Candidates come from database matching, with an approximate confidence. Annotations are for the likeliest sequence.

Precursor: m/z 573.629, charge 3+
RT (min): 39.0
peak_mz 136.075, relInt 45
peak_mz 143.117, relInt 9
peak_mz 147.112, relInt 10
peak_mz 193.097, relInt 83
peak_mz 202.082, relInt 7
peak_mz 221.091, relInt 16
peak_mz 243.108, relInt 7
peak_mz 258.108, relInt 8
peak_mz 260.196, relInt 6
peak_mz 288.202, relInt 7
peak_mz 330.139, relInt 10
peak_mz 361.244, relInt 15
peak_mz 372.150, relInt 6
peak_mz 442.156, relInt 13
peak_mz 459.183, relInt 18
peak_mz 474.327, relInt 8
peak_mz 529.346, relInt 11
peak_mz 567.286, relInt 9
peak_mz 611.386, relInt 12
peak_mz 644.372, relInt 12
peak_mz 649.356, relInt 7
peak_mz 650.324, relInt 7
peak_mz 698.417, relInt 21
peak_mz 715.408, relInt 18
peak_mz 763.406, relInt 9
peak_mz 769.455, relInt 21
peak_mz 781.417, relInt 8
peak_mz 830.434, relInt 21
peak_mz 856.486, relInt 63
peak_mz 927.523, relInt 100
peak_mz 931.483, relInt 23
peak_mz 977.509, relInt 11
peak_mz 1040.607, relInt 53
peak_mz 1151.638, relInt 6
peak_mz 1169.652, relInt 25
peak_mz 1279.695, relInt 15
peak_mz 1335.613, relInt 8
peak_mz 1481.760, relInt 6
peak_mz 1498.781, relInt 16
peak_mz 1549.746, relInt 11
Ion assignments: 147.112 y1 +K, 260.196 y2 +I, 361.244 y3 +T, 474.327 y4 +I, 611.386 y5 +H, 698.417 y6 +S, 769.455 y7 +A, 856.486 y8 +S, 927.523 y9 +A, 1040.607 y10 +I, 1169.652 y11 +E, 649.356 y12^2 +Q, 1498.781 y14 +SN, 221.091 b2 +GY, 1151.638 y11-18, 1279.695 y12-18, 1481.760 y14-17, 193.097 a2, 202.082 SN internal, 243.108 NQ internal, 258.108 QE internal, 330.139 SNQ internal, 372.150 NQE internal, 459.183 SNQE internal, 136.075 imm. Y
Candidate: GYSNQEIASASHITIK
Certainty: 0.99
Lower-ranked matches: none in contention
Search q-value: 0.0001
Measured neutral mass: 1717.865 Da
Order not shown by the fragments: G1-Y2, S3-N4

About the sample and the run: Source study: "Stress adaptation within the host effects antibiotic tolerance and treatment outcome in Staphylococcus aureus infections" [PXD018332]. Material from Staphylococcus aureus was analysed. The sample: extract: insoluble protein fraction, trypsin digest. Protease: trypsin. Acquired on Q Exactive.